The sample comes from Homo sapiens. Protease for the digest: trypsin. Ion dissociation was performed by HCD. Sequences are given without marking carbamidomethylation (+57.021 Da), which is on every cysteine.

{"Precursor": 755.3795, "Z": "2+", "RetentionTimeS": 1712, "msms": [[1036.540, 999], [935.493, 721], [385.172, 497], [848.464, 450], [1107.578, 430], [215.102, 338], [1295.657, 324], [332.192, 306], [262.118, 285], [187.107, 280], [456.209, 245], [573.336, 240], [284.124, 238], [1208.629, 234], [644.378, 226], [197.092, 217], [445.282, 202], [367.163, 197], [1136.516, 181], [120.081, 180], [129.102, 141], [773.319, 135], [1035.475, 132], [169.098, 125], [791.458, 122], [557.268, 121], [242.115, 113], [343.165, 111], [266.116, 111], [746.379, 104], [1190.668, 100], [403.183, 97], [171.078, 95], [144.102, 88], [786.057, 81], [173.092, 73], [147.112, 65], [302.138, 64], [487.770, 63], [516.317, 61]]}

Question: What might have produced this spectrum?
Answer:
#1 [Acetyl]-ATSTATSGFAGAIGQK | 0.99

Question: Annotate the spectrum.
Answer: 120.081 immonium F, 129.102 y1-H2O, 147.112 y1, 173.092 internal-TA, 187.107 a2, 197.092 b2-H2O, 215.102 b2, 284.124 b3-H2O, 302.138 b3, 332.192 y3, 385.172 b4-H2O, 403.183 b4, 445.282 y4, 456.209 b5-H2O, 516.317 y5, 573.336 y6, 644.378 y7, 746.379 precursor-H2O^2, 848.464 y9, 935.493 y10, 1036.540 y11, 1107.578 y12, 1208.629 y13, 1295.657 y14

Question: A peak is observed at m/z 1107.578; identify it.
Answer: The ion y12 gives the peak at m/z 1107.578; it corresponds to the last 12 residues (ATSGFAGAIGQK), charge 1+.